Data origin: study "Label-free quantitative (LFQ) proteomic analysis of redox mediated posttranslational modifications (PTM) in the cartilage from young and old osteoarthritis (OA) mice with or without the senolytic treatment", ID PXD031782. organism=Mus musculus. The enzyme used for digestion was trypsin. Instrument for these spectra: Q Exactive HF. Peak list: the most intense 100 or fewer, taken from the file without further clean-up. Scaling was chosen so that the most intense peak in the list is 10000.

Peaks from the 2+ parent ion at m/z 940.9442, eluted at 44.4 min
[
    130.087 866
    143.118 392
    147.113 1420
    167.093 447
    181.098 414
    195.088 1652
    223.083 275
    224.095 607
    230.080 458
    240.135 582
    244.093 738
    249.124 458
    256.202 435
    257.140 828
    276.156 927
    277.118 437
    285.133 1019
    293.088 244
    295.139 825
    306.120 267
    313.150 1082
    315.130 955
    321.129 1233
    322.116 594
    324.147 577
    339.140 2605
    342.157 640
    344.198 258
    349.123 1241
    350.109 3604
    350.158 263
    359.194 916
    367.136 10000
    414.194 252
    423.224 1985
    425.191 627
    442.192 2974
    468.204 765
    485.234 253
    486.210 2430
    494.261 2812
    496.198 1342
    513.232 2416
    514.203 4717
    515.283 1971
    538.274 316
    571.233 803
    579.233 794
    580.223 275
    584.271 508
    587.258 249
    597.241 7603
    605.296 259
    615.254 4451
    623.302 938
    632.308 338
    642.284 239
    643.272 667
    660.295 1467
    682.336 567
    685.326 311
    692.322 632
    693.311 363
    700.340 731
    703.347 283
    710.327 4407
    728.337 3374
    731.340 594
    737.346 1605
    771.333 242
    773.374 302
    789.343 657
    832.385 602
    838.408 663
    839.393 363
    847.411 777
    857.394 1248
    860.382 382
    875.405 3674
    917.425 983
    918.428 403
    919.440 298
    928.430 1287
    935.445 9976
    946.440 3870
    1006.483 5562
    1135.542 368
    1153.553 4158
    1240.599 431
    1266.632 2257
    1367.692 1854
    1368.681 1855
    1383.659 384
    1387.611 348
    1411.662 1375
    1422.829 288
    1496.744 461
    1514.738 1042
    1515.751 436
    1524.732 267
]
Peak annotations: y1 +K = 147.113 | y2 +E = 276.156 | y3 +F = 423.224 | y4 +A = 494.261 | y5 +E = 623.302 | y6 +N = 737.346 | y8 +PT = 935.445 | y9 +A = 1006.483 | y10 +F = 1153.553 | y11 +L = 1266.632 | y12 +T = 1367.692 | y13 +F = 1514.738 | b2 +(cam)-DG = 230.080 | b3 +H = 367.136 | b4 +F = 514.203 | b5 +T = 615.254 | b6 +L = 728.337 | b7 +F = 875.405 | b8 +A = 946.440 | b12 = 1387.611 | y1-NH3 = 130.087 | y5-H2O = 605.296 | y8-H2O = 917.425 | y10-H2O = 1135.542 | y13-H2O = 1496.744 | b3-H2O = 349.123 | b4-H2O = 496.198 | b5-H2O = 597.241 | b6-H2O = 710.327 | b7-H2O = 857.394 | b8-H2O = 928.430 | a3 = 339.140 | a4 = 486.210 | a5 = 587.258 | a6 = 700.340 | a7 = 847.411 | int(GH-CO) = 167.093 | int(GH) = 195.088 | int(NE) = 244.093 | int(FT) = 249.124 | int(HF-CO) = 257.140 | int(FE) = 277.118 | int(HF) = 285.133 | int(PTN-H2O) = 295.139 | int(PTN) = 313.150 | int(NEA) = 315.130 | int(GHF) = 342.157 | int(PTNE) = 442.192 | int(PTNEA) = 513.232 | int(PTNEAF) = 660.295 | y8-H2O isotope = 918.428 | y13 isotope = 1515.751
Putative peptide: (cam)-DGHFTLFAPTNEAFEK, 0.75; else something else, 0.25